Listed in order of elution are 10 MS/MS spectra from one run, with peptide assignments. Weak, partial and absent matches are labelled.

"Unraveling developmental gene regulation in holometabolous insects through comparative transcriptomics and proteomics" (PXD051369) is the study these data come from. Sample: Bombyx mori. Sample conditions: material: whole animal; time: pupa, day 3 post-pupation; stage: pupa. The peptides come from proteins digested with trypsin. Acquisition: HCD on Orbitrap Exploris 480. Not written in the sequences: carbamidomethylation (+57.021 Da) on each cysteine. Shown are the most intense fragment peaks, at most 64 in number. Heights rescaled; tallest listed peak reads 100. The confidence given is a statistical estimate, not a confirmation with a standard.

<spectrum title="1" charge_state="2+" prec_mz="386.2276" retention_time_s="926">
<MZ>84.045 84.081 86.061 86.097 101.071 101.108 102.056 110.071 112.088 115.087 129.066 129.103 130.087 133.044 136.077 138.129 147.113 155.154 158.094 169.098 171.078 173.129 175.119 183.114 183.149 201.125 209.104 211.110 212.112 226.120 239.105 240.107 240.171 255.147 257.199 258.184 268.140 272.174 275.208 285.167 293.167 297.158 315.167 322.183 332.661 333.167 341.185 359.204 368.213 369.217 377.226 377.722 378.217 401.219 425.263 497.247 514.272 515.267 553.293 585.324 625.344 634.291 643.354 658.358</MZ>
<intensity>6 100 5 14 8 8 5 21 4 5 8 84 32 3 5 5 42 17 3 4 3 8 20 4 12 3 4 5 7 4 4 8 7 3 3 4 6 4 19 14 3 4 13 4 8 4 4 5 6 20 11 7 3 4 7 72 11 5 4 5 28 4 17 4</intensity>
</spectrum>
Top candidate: none found

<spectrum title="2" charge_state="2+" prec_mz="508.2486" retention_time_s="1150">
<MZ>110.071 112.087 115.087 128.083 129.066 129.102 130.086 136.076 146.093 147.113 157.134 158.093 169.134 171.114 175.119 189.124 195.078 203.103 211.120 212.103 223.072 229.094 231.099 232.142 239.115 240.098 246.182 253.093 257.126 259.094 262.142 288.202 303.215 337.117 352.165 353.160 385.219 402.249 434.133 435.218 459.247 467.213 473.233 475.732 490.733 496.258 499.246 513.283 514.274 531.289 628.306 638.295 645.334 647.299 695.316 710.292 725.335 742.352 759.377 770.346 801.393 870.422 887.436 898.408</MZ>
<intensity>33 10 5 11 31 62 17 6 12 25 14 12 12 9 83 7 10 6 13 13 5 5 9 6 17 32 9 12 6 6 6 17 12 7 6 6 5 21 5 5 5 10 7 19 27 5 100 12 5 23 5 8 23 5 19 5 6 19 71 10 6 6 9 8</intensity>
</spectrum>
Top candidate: QQNNENLR
Match probability: 98%
Identified fragments: 112.087 = imm. R-NH3, 158.093 = y1-NH3, 175.119 = y1, 229.094 = internal NN, 239.115 = b2-H2O, 240.098 = b2-NH3, 257.126 = b2, 288.202 = y2, 353.160 = b3-H2O, 385.219 = y3-NH3, 402.249 = y3, 435.218 = y7-H2O(2+), 499.246 = precursor-H2O(2+), 513.283 = y4-H2O, 531.289 = y4, 628.306 = y5-NH3, 645.334 = y5, 710.292 = b6-H2O, 742.352 = y6-NH3, 759.377 = y6, 887.436 = y7

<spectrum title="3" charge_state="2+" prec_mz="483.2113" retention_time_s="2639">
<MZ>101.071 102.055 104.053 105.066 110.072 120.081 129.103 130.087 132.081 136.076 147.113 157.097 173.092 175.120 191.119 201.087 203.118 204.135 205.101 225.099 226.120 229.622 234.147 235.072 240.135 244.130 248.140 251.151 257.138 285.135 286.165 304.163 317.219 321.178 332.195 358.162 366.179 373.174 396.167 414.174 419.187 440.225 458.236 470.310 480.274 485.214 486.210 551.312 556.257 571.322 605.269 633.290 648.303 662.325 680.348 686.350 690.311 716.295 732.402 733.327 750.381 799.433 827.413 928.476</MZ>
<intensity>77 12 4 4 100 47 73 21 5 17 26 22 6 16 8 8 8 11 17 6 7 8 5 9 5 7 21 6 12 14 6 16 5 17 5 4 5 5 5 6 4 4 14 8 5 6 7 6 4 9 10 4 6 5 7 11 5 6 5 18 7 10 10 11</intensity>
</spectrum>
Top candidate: TMQWDER
Match probability: 90%
Identified fragments: 101.071 = imm. Q, 102.055 = imm. E, 104.053 = imm. M, 175.120 = y1, 205.101 = a2, 304.163 = y2, 358.162 = y5-H2O(2+), 419.187 = y3, 605.269 = y4, 716.295 = y5-NH3, 733.327 = y5

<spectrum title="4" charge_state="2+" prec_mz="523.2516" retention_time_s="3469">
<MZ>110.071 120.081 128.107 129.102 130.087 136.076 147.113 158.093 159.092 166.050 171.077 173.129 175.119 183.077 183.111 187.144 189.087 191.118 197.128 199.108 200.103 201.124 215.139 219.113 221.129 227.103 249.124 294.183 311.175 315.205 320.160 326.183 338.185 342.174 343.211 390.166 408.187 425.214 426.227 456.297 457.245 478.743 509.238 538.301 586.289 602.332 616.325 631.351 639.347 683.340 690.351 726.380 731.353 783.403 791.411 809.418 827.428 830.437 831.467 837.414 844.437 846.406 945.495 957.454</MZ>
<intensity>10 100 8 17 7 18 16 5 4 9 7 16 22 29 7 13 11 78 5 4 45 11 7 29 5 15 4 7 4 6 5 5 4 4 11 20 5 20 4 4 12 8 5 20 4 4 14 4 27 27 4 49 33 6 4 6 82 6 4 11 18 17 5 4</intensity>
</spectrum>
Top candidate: AQYPEYFK
Match probability: 95%
Identified fragments: 120.081 = imm. F, 129.102 = y1-H2O, 130.087 = y1-NH3, 136.076 = imm. Y, 147.113 = y1, 183.077 = b2-NH3, 200.103 = b2, 294.183 = y2, 342.174 = y5(2+), 390.166 = internal YPE, 457.245 = y3, 586.289 = y4, 683.340 = y5, 846.406 = y6

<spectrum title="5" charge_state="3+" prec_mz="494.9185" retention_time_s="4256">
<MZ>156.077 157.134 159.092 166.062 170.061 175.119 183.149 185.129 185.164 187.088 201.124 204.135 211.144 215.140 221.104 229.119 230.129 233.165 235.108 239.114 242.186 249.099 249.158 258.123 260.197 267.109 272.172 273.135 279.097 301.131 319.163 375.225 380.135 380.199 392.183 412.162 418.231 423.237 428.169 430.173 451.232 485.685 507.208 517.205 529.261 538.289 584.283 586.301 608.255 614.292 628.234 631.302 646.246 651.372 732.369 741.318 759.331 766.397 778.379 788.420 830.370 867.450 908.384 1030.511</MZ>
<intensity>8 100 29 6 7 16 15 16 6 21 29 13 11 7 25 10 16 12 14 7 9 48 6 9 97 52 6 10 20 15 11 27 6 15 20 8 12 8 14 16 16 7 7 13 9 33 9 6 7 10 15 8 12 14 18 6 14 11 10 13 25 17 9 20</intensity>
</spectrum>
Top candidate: none found
Part of the spectrum fits: ALEHYTDLYDIK, 3+, precursor 494.25. Ions: 185.129 = b2, 260.197 = y2, 375.225 = y3, 451.232 = b4, 538.289 = y4, 614.292 = b5, 651.372 = y5, 766.397 = y6, 830.370 = b7, 867.450 = y7, 1030.511 = y8

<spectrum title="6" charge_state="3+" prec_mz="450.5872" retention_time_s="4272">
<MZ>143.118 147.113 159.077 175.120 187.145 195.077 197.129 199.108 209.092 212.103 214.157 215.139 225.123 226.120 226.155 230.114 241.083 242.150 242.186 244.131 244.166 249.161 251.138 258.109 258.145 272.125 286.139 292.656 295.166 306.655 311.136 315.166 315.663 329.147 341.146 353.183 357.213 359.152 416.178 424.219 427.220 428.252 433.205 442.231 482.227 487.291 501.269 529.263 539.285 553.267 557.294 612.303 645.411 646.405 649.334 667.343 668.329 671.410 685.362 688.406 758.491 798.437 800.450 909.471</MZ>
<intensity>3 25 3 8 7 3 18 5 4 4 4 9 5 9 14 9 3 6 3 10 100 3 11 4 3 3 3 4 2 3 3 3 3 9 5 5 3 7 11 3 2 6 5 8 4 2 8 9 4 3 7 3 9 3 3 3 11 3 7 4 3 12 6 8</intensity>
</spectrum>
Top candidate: EIDAYLTQLKR
Match probability: 40%
Identified fragments: 175.120 = y1, 215.139 = a2, 225.123 = b2-H2O, 645.411 = y5, 758.491 = y6

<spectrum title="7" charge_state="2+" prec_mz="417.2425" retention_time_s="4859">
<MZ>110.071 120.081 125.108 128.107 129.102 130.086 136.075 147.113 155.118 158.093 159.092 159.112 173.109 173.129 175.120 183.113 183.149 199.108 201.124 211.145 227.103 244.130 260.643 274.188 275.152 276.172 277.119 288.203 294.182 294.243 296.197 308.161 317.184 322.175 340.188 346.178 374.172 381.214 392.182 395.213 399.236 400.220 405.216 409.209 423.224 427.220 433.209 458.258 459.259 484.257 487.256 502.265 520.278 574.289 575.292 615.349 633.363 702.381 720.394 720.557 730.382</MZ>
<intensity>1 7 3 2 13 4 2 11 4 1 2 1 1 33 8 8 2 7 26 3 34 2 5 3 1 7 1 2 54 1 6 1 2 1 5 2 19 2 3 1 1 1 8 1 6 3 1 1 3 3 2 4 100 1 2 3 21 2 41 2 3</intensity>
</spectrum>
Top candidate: LSLPEFK
Match probability: 95%
Identified fragments: 120.081 = imm. F, 129.102 = y1-H2O, 130.086 = y1-NH3, 147.113 = y1, 173.129 = a2, 183.113 = b2-H2O, 183.149 = internal LP-CO, 199.108 = internal PE-CO, 201.124 = b2, 211.145 = internal LP, 227.103 = internal PE, 260.643 = y4(2+), 276.172 = y2-H2O, 277.119 = internal EF, 294.182 = y2, 296.197 = b3-H2O, 317.184 = y5(2+), 322.175 = internal LPE-H2O, 340.188 = internal LPE, 374.172 = internal PEF, 405.216 = y3-H2O, 423.224 = y3, 427.220 = internal SLPE, 487.256 = internal LPEF, 502.265 = y4-H2O, 520.278 = y4, 615.349 = y5-H2O, 633.363 = y5, 702.381 = y6-H2O, 720.394 = y6

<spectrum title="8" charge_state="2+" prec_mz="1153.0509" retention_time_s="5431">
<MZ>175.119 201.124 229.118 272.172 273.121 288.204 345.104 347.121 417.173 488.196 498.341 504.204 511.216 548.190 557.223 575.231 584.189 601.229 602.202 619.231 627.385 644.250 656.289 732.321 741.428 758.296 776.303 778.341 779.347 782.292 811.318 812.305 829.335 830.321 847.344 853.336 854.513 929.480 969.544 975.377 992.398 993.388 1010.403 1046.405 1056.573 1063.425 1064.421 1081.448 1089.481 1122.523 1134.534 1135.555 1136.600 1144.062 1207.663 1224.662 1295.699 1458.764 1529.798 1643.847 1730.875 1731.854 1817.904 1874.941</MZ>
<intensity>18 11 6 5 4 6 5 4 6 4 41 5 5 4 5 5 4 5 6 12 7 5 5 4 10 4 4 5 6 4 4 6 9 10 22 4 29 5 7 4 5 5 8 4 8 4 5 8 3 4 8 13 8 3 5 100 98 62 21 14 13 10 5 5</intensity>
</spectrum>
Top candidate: not identified

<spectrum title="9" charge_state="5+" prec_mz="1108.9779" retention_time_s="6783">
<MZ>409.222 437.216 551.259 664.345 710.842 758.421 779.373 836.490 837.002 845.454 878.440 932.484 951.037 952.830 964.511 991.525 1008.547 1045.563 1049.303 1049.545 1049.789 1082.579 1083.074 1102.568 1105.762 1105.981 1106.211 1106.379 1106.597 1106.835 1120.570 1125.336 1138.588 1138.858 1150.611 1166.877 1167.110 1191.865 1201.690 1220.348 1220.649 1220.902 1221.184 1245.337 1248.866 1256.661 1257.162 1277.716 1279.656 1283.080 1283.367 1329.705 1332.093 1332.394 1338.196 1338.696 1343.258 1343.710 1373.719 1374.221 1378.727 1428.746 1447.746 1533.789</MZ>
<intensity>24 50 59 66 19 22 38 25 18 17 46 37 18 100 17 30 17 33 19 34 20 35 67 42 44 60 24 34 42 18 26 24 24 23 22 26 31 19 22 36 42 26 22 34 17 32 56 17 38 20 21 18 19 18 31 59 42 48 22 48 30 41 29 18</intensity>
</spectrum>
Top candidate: unidentified

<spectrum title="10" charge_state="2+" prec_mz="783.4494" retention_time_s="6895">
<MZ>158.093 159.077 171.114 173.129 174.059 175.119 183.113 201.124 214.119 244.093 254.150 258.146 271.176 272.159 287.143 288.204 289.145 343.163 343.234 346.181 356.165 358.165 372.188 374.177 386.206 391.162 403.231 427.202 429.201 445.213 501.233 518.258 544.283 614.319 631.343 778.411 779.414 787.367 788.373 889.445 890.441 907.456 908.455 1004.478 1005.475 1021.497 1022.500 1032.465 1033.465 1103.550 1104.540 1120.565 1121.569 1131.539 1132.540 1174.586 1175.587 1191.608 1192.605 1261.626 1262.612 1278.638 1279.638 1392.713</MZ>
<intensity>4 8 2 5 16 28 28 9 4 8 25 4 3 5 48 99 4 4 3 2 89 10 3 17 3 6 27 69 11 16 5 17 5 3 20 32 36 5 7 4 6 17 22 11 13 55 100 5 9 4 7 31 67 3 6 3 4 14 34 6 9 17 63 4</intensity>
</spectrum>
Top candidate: no reliable match